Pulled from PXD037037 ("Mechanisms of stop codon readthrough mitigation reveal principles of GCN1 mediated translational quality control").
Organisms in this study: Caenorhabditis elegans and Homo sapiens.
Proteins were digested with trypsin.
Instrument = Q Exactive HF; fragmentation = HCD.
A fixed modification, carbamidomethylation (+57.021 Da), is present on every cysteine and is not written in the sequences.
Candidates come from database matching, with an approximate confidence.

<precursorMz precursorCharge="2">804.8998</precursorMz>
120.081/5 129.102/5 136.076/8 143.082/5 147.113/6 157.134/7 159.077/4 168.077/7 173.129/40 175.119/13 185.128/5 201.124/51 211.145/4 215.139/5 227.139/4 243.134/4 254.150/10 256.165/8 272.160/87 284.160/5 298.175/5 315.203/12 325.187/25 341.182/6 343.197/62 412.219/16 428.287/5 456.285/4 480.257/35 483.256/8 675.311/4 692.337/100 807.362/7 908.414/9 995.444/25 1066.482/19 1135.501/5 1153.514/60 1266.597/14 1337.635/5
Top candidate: SIAAISASTDPDSFAR
Certainty: near certain
Modifications: none | Mass error: +3.7 ppm | Intensity explained: 88% | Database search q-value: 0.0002 | Protein: Probable ornithine aminotransferase, mitochondrial (oatr-1, Q18040) | Location: 162-177 | Species: Caenorhabditis elegans
Annotation:
120.08	imm(F)
143.08	AA internal
157.13	IA-CO internal
159.08	SA internal
173.13	a(2)
175.12	y(1)
185.13	IA internal
201.12	b(2)
254.15	b(3)-H2O
256.17	IAA internal
272.16	b(3)
315.20	a(4)
325.19	b(4)-H2O
343.20	b(4)
428.29	a(5)
456.29	b(5)
480.26	y(4)
675.31	y(6)-NH3
692.34	y(6)
807.36	y(7)
908.41	y(8)
995.44	y(9)
1066.48	y(10)
1135.50	y(11)-H2O
1153.51	y(11)
1266.60	y(12)
1337.64	y(13)